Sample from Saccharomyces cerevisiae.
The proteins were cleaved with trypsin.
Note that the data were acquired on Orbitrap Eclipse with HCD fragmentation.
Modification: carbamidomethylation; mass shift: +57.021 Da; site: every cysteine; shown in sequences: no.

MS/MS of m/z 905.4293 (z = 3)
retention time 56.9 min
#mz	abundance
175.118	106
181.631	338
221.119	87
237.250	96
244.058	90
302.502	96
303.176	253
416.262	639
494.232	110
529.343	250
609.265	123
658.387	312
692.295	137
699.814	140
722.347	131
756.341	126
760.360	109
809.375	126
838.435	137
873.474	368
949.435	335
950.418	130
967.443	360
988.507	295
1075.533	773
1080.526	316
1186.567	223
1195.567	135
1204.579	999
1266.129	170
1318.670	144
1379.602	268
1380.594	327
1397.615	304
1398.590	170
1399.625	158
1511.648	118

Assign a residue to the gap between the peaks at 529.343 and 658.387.
Here the gap is 129.044, a match for glutamate (E) with its residue mass of 129.043.

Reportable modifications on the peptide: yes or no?
No reportable modification.

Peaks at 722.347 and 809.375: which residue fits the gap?
Observed difference: 87.028. Matching residue: serine (S). Residue mass: 87.032.

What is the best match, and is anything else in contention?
{"DIHGADLSGTIDDSIESDSQEILQR": 0.99}

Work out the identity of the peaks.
[(1204.579, "y10"), (1075.533, "y9"), (416.262, "y3"), (873.474, "y7"), (967.443, "b10"), (949.435, "b10-18"), (1380.594, "b14-18 M+1"), (1080.526, "b11"), (658.387, "y5"), (1397.615, "b14"), (988.507, "y8"), (1379.602, "b14-18"), (303.176, "y2"), (529.343, "y4"), (1186.567, "y10-18"), (1195.567, "b12"), (722.347, "b7"), (809.375, "b8"), (609.265, "b6"), (494.232, "b5"), (760.360, "y13^2"), (175.118, "y1")]

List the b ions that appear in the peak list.
b5, b6, b7, b8, b10, b11, b12 and b14.

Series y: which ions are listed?
y1, y2, y3, y4, y5, y7, y8, y9, y10 and y13.

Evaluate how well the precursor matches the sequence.
The error is -0.7 ppm relative to the theoretical m/z of 905.4299.